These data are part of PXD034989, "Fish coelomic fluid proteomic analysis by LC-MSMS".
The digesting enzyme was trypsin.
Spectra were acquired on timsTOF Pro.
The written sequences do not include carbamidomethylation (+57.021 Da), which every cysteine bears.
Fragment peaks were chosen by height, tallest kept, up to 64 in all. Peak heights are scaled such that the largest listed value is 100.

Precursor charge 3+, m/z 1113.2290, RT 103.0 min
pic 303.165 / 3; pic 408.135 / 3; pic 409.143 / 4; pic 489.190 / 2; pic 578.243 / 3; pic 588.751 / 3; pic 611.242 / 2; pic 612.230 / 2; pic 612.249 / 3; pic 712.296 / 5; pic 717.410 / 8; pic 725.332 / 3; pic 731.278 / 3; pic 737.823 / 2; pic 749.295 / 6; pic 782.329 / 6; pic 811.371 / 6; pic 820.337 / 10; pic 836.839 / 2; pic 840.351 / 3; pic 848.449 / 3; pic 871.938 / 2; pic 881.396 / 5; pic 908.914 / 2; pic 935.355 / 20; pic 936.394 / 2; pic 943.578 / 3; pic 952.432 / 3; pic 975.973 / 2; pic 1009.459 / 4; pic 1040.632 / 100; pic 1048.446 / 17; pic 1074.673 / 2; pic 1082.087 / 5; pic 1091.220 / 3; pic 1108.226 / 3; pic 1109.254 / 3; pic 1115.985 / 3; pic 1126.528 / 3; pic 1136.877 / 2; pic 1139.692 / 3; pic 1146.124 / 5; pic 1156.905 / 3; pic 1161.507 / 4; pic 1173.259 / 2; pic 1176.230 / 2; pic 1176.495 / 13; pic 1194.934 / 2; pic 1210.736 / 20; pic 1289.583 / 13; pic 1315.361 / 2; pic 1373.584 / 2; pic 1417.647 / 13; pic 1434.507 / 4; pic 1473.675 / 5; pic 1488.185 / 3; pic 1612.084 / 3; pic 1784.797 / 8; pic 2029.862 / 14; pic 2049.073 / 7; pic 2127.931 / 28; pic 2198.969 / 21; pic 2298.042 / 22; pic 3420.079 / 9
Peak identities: 717.410 y6 | 943.578 y8 +LL | 1040.632 y9 +P | 1139.692 y10 +V | 1210.736 y11 +A | 2049.073 y18 | 1784.797 b15 | 2127.931 b18 +DEV | 2198.969 b19 +A | 2298.042 b20 +V | 408.135 YED internal
Possible sequences:
1. IYEDLDADLQLQGFYDEVAVPLLTDIQLK - 0.60
Precursor neutral mass: 3336.665 Da